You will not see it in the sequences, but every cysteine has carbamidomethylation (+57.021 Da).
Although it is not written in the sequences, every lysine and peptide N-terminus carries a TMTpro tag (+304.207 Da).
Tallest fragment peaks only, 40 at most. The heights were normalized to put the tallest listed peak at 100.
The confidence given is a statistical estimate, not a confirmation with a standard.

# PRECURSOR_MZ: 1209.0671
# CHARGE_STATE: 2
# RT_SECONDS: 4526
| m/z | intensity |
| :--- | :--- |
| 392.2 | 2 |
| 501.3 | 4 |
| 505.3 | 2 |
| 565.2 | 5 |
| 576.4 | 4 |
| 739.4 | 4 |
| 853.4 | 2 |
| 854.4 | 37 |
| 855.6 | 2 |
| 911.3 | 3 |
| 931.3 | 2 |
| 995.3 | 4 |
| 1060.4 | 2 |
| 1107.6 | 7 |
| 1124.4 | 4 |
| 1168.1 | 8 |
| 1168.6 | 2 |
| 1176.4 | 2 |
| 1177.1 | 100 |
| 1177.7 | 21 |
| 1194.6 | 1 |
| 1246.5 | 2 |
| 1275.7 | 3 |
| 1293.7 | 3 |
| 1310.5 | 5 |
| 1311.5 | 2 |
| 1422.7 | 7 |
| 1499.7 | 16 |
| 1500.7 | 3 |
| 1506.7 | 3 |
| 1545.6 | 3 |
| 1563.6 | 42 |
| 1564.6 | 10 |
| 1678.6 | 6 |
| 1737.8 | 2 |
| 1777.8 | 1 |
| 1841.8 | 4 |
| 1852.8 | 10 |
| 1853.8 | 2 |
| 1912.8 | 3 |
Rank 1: SIAYDGPVSVEWEDAGM[+15.9949]DR (99%)
Modifications: oxidation on M17; Theoretical neutral mass: 2416.1177 Da; Intensity explained: 58%; Backbone bonds with an ion: 12 of 18; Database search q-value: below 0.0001; From protein: Inosose isomerase (KY5_6930, A0A291QK47); Residues: 285-303; Observed mass: 2416.120 Da; Order not shown by the fragments: P7-V8, W12-E13, A15-R19
Fragment annotation:
  392.2 b(1)
  505.3 b(2)
  565.2 y(5)
  576.4 b(3)
  739.4 b(4)
  854.4 b(5)
  855.6 b(5) iso1
  911.3 b(6)
  995.3 y(8)
  1107.6 b(8)
  1124.4 y(9)
  1177.7 b(9)-NH3
  1194.6 b(9)
  1275.7 b(10)-H2O
  1293.7 b(10)
  1310.5 y(11)
  1311.5 y(11) iso1
  1422.7 b(11)
  1506.7 y(13)
  1545.6 y(14)-H2O
  1563.6 y(14)
  1564.6 y(14) iso1
  1678.6 y(15)
  1737.8 b(13)
  1841.8 y(16)
  1852.8 b(14)
  1853.8 b(14) iso1
  1912.8 y(17)

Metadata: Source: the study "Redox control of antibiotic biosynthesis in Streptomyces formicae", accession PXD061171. Sample from Streptomyces formicae. Sample conditions: material: whole-cell biomass; medium: SFM agar; time: 5 days growth. Digestion of the proteins employed trypsin. Spectra were recorded on Orbitrap Eclipse using CID fragmentation. Fragments were measured at unit resolution, so match them within 0.5 m/z.